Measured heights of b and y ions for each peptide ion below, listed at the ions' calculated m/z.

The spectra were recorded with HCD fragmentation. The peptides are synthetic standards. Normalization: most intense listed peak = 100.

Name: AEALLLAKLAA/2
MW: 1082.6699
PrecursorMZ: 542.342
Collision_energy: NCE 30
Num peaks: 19
161.092 15 y2
201.087 71 b2
272.124 100 b3
274.176 4 y3
350.242 5 y7^2
385.208 35 b4
402.271 22 y4
405.758 3 b8^2
473.308 36 y5
498.292 16 b5
586.392 48 y6
611.376 3 b6
682.413 12 b7
699.476 45 y7
810.508 6 b8
812.560 10 y8
883.598 16 y9
923.592 17 b9
994.630 4 b10

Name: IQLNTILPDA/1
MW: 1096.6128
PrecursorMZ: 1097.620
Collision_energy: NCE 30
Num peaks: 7
242.150 100 b2
302.135 50 y3
355.234 55 b3
415.219 33 y4
469.277 17 b4
570.325 65 b5
683.409 59 b6

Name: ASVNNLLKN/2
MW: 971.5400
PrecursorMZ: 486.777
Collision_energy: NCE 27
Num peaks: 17
133.061 49 y1
159.076 32 b2
258.145 3 b3
261.156 70 y2
358.208 5 y6^2
372.188 6 b4
374.240 32 y3
407.743 21 y7^2
451.259 6 y8^2
487.324 19 y4
599.315 16 b6
601.367 25 y5
712.399 14 b7
715.410 100 y6
814.478 54 y7
840.494 3 b8
901.510 19 y8

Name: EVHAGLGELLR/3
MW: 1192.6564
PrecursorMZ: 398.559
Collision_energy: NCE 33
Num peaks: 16
175.119 66 y1
201.147 4 y3^2
288.203 70 y2
366.177 24 b3
401.287 100 y3
437.214 9 b4
483.280 2 y9^2
494.236 28 b5
530.330 28 y4
587.351 56 y5
607.320 6 b6
664.341 10 b7
700.435 1 y6
757.457 2 y7
793.384 4 b8
828.494 3 y8

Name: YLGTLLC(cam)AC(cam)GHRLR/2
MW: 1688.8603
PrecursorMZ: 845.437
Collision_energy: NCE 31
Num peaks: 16
175.119 100 y1
277.155 40 b2
288.203 34 y2
435.224 26 b4
548.308 17 b5
581.363 15 y4
628.329 27 y10^2
701.840 33 b12^2
707.364 45 y12^2
763.906 40 y13^2
1029.483 31 y8
1142.567 17 y9
1255.651 16 y10
1402.672 34 b12
1413.720 25 y12
1515.756 27 b13

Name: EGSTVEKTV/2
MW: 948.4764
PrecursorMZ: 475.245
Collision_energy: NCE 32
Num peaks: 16
118.086 37 y1
187.071 18 b2
219.134 46 y2
274.103 6 b3
288.174 7 y5^2
338.697 5 y6^2
347.229 58 y3
375.151 3 b4
474.219 4 b5
476.271 100 y4
575.340 59 y5
676.388 19 y6
731.357 2 b7
763.420 9 y7
820.441 11 y8
832.405 6 b8

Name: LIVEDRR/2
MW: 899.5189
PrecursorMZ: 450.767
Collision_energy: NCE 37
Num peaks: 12
175.119 100 y1
227.175 50 b2
288.148 5 y4^2
326.244 5 b3
331.220 46 y2
337.683 33 y5^2
394.225 40 y6^2
446.247 7 y3
575.290 8 y4
674.358 22 y5
726.414 2 b6
787.442 5 y6

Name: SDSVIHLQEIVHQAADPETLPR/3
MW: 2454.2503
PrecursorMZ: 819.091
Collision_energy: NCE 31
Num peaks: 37
175.119 4 y1
203.066 5 b2
272.172 7 y2
290.098 17 b3
356.703 2 y6^2
385.256 1 y3
389.167 11 b4
486.303 9 y4
502.251 3 b5
561.793 1 b10^2
611.327 4 b11^2
615.346 1 y5
617.812 13 y11^2
639.310 10 b6
679.857 5 b12^2
712.399 100 y6
723.889 2 y13^2
743.886 6 b13^2
752.394 15 b7
779.405 5 b14^2
814.923 2 b15^2
827.426 6 y7
852.439 4 y15^2
872.437 7 b16^2
880.452 5 b8
898.463 12 y8
908.981 6 y16^2
969.500 23 y9
977.511 9 y17^2
1009.495 9 b9
1034.053 4 y18^2
1097.559 14 y10
1122.579 10 b10
1221.647 12 b11
1234.617 7 y11
1333.686 3 y12
1358.706 2 b12

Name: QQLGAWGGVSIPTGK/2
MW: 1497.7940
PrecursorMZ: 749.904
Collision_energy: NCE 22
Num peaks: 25
147.113 1 y1
204.134 4 y2
257.124 16 b2
305.182 2 y3
370.208 10 b3
402.235 100 y4
427.230 2 b4
498.267 7 b5
501.274 3 y10^2
515.319 5 y5
565.304 2 y12^2
602.351 15 y6
621.846 8 y13^2
684.346 7 b6
685.875 3 y14^2
701.419 3 y7
758.441 10 y8
815.462 49 y9
897.458 3 b9
984.490 2 b10
1001.541 35 y10
1072.579 8 y11
1097.574 12 b11
1129.600 24 y12
1242.684 21 y13

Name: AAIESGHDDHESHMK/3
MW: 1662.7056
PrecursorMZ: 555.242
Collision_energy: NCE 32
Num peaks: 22
143.081 24 b2
147.113 9 y1
256.166 10 b3
278.153 18 y2
384.677 3 y6^2
415.212 7 y3
442.190 4 y7^2
499.703 2 y8^2
502.244 11 y4
568.233 19 y9^2
596.744 25 y10^2
640.260 100 y11^2
693.787 1 b13^2
704.781 94 y12^2
761.323 68 y13^2
768.346 14 y6
796.842 15 y14^2
883.373 9 y7
998.400 13 y8
1135.458 2 y9
1192.480 1 y10
1279.512 3 y11